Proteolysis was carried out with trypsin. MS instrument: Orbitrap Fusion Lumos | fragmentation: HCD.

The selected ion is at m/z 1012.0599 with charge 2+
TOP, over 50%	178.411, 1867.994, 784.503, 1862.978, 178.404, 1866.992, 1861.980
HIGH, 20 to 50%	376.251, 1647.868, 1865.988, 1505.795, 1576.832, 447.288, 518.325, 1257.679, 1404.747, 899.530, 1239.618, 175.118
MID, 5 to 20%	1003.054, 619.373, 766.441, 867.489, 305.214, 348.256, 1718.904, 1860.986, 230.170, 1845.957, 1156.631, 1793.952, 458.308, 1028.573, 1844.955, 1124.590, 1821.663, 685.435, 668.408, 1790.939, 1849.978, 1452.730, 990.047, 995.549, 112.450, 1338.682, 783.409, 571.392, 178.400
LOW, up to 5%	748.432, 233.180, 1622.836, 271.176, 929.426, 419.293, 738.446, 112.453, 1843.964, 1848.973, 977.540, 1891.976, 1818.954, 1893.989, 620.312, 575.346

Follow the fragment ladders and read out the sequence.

Since the precursor at m/z 1012.0599 has charge 2+, its neutral mass is 2022.105 Da.

The y ions, taken from the C-terminus, build up from water plus a proton (19.018):
y1 175.118: +156.100 = R
y ion 458.308: +283.190 = a stretch of undetermined residues
y ion 571.392: +113.084 = L/I
y ion 685.435: +114.043 = N
y ion 784.503: +99.068 = V
y ion 899.530: +115.027 = D
y ion 1028.573: +129.043 = E
y ion 1156.631: +128.058 = Q
y ion 1257.679: +101.048 = T
y ion 1404.747: +147.068 = F
y ion 1505.795: +101.048 = T
y ion 1576.832: +71.037 = A
y ion 1647.868: +71.036 = A
Mass difference, last y ion to MH+: 375.24 = A with the terminal +304.21

b series read N-terminus first; origin at a proton (1.007):
b1 376.251: +375.244 = A with the terminal +304.21
b2 447.288: +71.037 = A
b3 518.325: +71.037 = A
b4 619.373: +101.048 = T
b5 766.441: +147.068 = F
b6 867.489: +101.048 = T
b7 995.549: +128.060 = Q
b8 1124.590: +129.041 = E
b9 1239.618: +115.028 = D
b10 1338.682: +99.064 = V
b11 1452.730: +114.048 = N
b13 1622.836: +170.106 = a gap that fits A + V, or G + L/I (order open)
MH+ less water exceeds the last b ion by 382.27, corresponding to a stretch of undetermined residues

Joining the ladders at b 1622.836 and y 458.308: 57.02 = G
Joining the ladders at b 1622.836 and y 175.118: 226.17 = tentatively L/I + L/I

Putting the steps together: [TMTpro]-AAATFTQEDVNLG[gap 226.17]R. This is not a full sequence. Any L could be I.

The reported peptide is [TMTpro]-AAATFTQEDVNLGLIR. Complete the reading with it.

LI accounts for the 226.17 gap (calc. 226.168).
Its calculated mass is 2022.107 Da, and the precursor gives 2022.105.

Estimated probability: 0.99
Explained peaks: 175.118 -> y1 | 271.176 -> y2-NH3 | 305.214 -> whole tag | 348.256 -> a1 | 376.251 -> b1 | 419.293 -> a2 | 447.288 -> b2 | 458.308 -> y4 | 518.325 -> b3 | 571.392 -> y5 | 619.373 -> b4 | 668.408 -> y6-NH3 | 685.435 -> y6 | 738.446 -> a5 | 748.432 -> b5-H2O | 766.441 -> b5 | 784.503 -> y7 | 867.489 -> b6 | 899.530 -> y8 | 977.540 -> b7-H2O | 995.549 -> b7 | 1003.054 -> p-H2O++ | 1028.573 -> y9 | 1124.590 -> b8 | 1156.631 -> y10 | 1239.618 -> b9 | 1257.679 -> y11 | 1338.682 -> b10 | 1404.747 -> y12 | 1452.730 -> b11 | 1505.795 -> y13 | 1576.832 -> y14 | 1622.836 -> b13 | 1647.868 -> y15 | 1718.904 -> b14-NH3